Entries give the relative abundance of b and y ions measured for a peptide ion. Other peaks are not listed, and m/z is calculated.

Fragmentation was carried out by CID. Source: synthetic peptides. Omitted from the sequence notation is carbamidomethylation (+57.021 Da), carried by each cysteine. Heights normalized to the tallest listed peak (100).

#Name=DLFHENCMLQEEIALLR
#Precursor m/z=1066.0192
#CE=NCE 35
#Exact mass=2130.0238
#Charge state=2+
|ProductMz|I(rel) %|label|
|-----|-----|-----|
|376.187|1|b3|
|401.287|8|y3|
|472.324|22|y4|
|486.280|2|y8++|
|513.246|12|b4|
|524.205|2|b8++|
|580.747|3|b9++|
|585.408|17|y5|
|608.342|3|y10++|
|642.288|24|b5|
|644.776|5|b10++|
|688.357|2|y11++|
|709.297|2|b11++|
|714.451|22|y6|
|745.379|1|y12++|
|756.331|16|b6|
|773.819|5|b12++|
|809.900|6|y13++|
|830.361|1|b13++|
|843.493|38|y7|
|865.879|5|b14++|
|878.429|100|y14++|
|916.362|20|b7|
|922.421|5|b15++|
|951.964|46|y15++|
|971.552|44|y8|
|978.963|6|b16++|
|1008.506|43|y16++|
|1047.402|69|b8|
|1084.636|33|y9|
|1160.486|27|b9|
|1215.677|44|y10|
|1288.545|17|b10|
|1375.707|46|y11|
|1417.588|19|b11|
|1489.750|94|y12|
|1546.630|14|b12|
|1618.793|62|y13|
|1659.714|16|b13|
|1730.751|12|b14|
|1755.852|7|y14|
|1843.835|9|b15|
|1956.919|15|b16|

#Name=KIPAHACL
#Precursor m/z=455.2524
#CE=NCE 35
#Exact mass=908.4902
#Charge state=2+
|ProductMz|I(rel) %|label|
|-----|-----|-----|
|132.102|1|y1|
|242.186|13|b2|
|274.171|1|b5++|
|292.133|6|y2|
|309.690|1|b6++|
|334.663|2|y6++|
|339.239|1|b3|
|363.170|4|y3|
|389.705|14|b7++|
|391.205|1|y7++|
|410.276|2|b4|
|500.229|4|y4|
|547.335|6|b5|
|571.266|2|y5|
|618.372|6|b6|
|668.318|100|y6|
|778.403|1|b7|
|781.403|14|y7|

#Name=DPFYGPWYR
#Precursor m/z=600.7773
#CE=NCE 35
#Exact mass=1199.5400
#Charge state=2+
|ProductMz|I(rel) %|label|
|-----|-----|-----|
|175.119|1|y1|
|213.087|3|b2|
|311.161|5|y4++|
|338.182|2|y2|
|339.672|1|y5++|
|360.155|33|b3|
|421.203|1|y6++|
|494.737|36|y7++|
|523.219|33|b4|
|524.262|6|y3|
|543.264|12|y8++|
|580.240|14|b5|
|621.314|21|y4|
|677.293|2|b6|
|678.336|100|y5|
|841.399|40|y6|
|863.372|1|b7|
|988.468|11|y7|
|1026.436|2|b8|

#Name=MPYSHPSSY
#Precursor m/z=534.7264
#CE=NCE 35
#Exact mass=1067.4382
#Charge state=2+
|ProductMz|I(rel) %|label|
|-----|-----|-----|
|182.081|7|y1|
|229.101|5|b2|
|269.113|14|y2|
|308.631|1|b5++|
|339.148|1|y6++|
|356.145|3|y3|
|357.157|1|b6++|
|392.164|12|b3|
|400.673|9|b7++|
|420.680|8|y7++|
|444.189|28|b8++|
|453.198|73|y4|
|469.206|100|y8++|
|479.196|2|b4|
|590.257|3|y5|
|616.255|39|b5|
|677.289|10|y6|
|713.308|2|b6|
|800.340|12|b7|
|840.352|27|y7|
|887.372|5|b8|
|937.405|56|y8|

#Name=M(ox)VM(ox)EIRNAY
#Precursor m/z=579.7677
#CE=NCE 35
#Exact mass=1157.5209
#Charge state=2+
|ProductMz|I(rel) %|label|
|-----|-----|-----|
|182.081|4|y1|
|247.111|7|b2|
|253.118|2|y2|
|262.135|1|y4++|
|367.161|2|y3|
|383.198|1|y6++|
|394.146|6|b3|
|396.691|1|b6++|
|453.712|21|b7++|
|489.231|100|b8++|
|506.250|2|y8++|
|523.189|45|b4|
|523.262|45|y4|
|636.273|25|b5|
|636.346|25|y5|
|765.389|11|y6|
|792.374|7|b6|
|906.417|4|b7|
|912.424|25|y7|
|977.454|8|b8|
|1011.493|1|y8|

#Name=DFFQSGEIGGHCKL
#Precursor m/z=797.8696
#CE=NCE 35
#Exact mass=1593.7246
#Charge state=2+
|ProductMz|I(rel) %|label|
|-----|-----|-----|
|260.197|3|y2|
|263.103|7|b2|
|410.171|10|b3|
|420.228|14|y3|
|457.232|5|y8++|
|529.258|6|y10++|
|538.230|14|b4|
|557.286|14|y4|
|588.259|12|b11++|
|593.288|9|y11++|
|614.308|23|y5|
|666.822|79|y12++|
|668.275|11|b12++|
|671.329|52|y6|
|682.283|100|b6|
|732.322|65|b13++|
|740.356|66|y13++|
|784.413|27|y7|
|811.326|10|b7|
|913.456|6|y8|
|924.410|12|b8|
|970.477|27|y9|
|981.431|10|b9|
|1038.453|4|b10|
|1057.510|55|y10|
|1175.512|15|b11|
|1185.568|13|y11|
|1332.636|4|y12|
|1335.542|7|b12|

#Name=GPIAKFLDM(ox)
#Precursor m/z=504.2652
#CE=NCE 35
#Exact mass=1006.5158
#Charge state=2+
|ProductMz|I(rel) %|label|
|-----|-----|-----|
|155.081|10|b2|
|166.053|9|y1|
|234.152|1|b5++|
|268.166|20|b3|
|281.080|50|y2|
|335.167|1|y5++|
|339.203|21|b4|
|364.229|1|b7++|
|394.164|5|y3|
|421.742|2|b8++|
|427.228|12|y7++|
|467.298|12|b5|
|475.754|14|y8++|
|541.233|19|y4|
|614.366|6|b6|
|669.328|46|y5|
|727.450|67|b7|
|740.365|100|y6|
|842.477|27|b8|
|853.449|27|y7|
|950.502|1|y8|

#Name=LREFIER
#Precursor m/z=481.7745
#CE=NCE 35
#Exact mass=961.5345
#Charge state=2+
|ProductMz|I(rel) %|label|
|-----|-----|-----|
|270.192|15|b2|
|273.655|1|b4++|
|282.661|1|y4++|
|304.162|8|y2|
|347.182|1|y5++|
|394.719|1|b6++|
|399.235|11|b3|
|417.246|37|y3|
|546.303|16|b4|
|564.314|39|y4|
|659.388|43|b5|
|693.357|67|y5|
|788.430|100|b6|
|849.458|1|y6|

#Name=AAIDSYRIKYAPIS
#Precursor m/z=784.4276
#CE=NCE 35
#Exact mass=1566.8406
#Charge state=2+
|ProductMz|I(rel) %|label|
|-----|-----|-----|
|219.134|1|y2|
|256.166|1|b3|
|316.187|30|y3|
|371.193|2|b4|
|387.224|10|y4|
|389.198|1|b7++|
|396.237|1|y7++|
|458.225|1|b5|
|474.287|1|y8++|
|509.788|1|b9++|
|550.287|4|y5|
|555.819|3|y9++|
|591.319|5|b10++|
|599.335|26|y10++|
|621.288|1|b6|
|626.838|6|b11++|
|656.848|7|y11++|
|675.364|5|b12++|
|678.382|9|y6|
|713.390|10|y12++|
|731.906|26|b13++|
|748.909|4|y13++|
|777.389|6|b7|
|791.466|1|y7|
|890.473|18|b8|
|947.567|5|y8|
|1018.568|49|b9|
|1110.631|7|y9|
|1181.631|32|b10|
|1197.663|5|y10|
|1252.668|100|b11|
|1312.690|7|y11|
|1349.721|1|b12|
|1425.774|1|y12|
|1462.805|1|b13|

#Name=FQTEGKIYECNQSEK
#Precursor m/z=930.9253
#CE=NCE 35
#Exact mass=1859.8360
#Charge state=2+
|ProductMz|I(rel) %|label|
|-----|-----|-----|
|276.134|5|b2|
|276.155|5|y2|
|363.187|7|y3|
|377.182|4|b3|
|484.248|1|b8++|
|491.246|3|y4|
|506.225|5|b4|
|529.216|5|y8++|
|548.769|1|b9++|
|563.246|4|b5|
|605.289|10|y5|
|649.806|2|y10++|
|678.317|16|y11++|
|691.341|12|b6|
|742.838|9|y12++|
|765.320|43|y6|
|793.351|63|b13++|
|793.362|63|y13++|
|804.425|41|b7|
|857.391|7|y14++|
|857.872|7|b14++|
|894.362|38|y7|
|967.488|16|b8|
|1057.426|100|y8|
|1096.531|21|b9|
|1170.510|68|y9|
|1256.562|6|b10|
|1298.604|9|y10|
|1355.626|35|y11|
|1370.604|5|b11|
|1484.669|9|y12|
|1498.663|6|b12|
|1585.695|18|b13|
|1585.716|18|y13|
|1713.775|1|y14|
|1714.738|4|b14|

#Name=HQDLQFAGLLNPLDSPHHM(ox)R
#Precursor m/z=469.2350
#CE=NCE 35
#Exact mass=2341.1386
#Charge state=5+
|ProductMz|I(rel) %|label|
|-----|-----|-----|
|175.119|1|y1|
|191.079|3|b3++|
|199.429|2|y4+++|
|230.110|1|y3++|
|247.622|8|b4++|
|266.125|1|b2|
|298.640|3|y4++|
|299.133|1|y7+++|
|311.651|64|b5++|
|322.154|1|y2|
|347.166|1|y5++|
|369.178|1|y9+++|
|381.152|18|b3|
|385.185|41|b6++|
|390.682|10|y6++|
|407.193|19|y10+++|
|420.704|46|b7++|
|444.887|14|y11+++|
|448.196|58|y7++|
|449.214|16|b8++|
|459.213|13|y3|
|482.582|9|y12+++|
|494.236|35|b4|
|504.738|7|y8++|
|505.756|13|b9++|
|553.264|100|y9++|
|562.298|11|b10++|
|596.272|4|y4|
|616.977|18|y16+++|
|619.320|20|b11++|
|622.294|35|b5|
|628.651|17|b17+++|
|666.828|29|y11++|
|667.846|8|b12++|
|674.338|2|b18+++|
|693.325|1|y5|
|723.350|2|b19+++|
|723.370|2|y12++|
|724.388|1|b13++|
|751.880|10|y13++|
|769.363|7|b6|
|781.902|1|b14++|
|787.399|1|y14++|
|825.418|1|b15++|
|840.400|2|b7|
|873.944|1|b16++|
|897.421|4|b8|
|942.474|1|b17++|
|1008.468|1|y8|
|1010.505|3|b9|
|1123.589|1|b10|